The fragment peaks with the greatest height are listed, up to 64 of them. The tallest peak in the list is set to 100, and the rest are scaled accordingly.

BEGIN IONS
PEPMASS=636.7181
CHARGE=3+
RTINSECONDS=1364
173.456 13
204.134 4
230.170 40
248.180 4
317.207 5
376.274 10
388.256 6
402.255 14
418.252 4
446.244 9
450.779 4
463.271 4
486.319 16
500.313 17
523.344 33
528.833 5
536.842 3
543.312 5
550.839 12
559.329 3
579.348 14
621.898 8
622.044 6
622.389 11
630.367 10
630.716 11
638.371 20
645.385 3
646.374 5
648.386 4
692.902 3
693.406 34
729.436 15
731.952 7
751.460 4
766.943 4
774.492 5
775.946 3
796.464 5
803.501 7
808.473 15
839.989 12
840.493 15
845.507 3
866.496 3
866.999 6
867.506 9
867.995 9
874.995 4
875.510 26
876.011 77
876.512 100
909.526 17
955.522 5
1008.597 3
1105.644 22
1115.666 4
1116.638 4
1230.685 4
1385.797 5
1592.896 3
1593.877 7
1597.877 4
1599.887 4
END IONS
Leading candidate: [TMT6plex]-SEK[TMT6plex]PVTGIDFK[TMT6plex]
P(correct): 99%
Other candidates: none found
Monoisotopic mass: 1907.1336 Da | Mass error: -0.6 ppm | Share of listed intensity explained: 42% | Cleavages seen: 10 of 10 | Observed mass: 1907.132 Da
Interpreted peaks: 230.170 (tag ion); 693.406 (b9^2+); 523.344 (y2); 1105.644 (y8); 638.371 (y3); 909.526 (y6); 500.313 (b5^2+); 808.473 (y5); 402.255 (b3^2+); 579.348 (b7^2+); 550.839 (b6^2+); 630.716 (prec-H2O^3+); 376.274 (y1); 446.244 (b2); 803.501 (b3); 731.952 (y9^2+); 1385.797 (b9); 796.464 (y10^2+); 317.207 (b1); 766.943 (b10^2+); 450.779 (b4^2+); 418.252 (a2); 751.460 (y4); 1008.597 (y7)

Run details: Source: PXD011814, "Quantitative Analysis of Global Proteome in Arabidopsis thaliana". Organism: Arabidopsis thaliana. Sample conditions: material: seedling. Protein cleavage by trypsin. Instrument used: Q Exactive. Fragmentation used: HCD.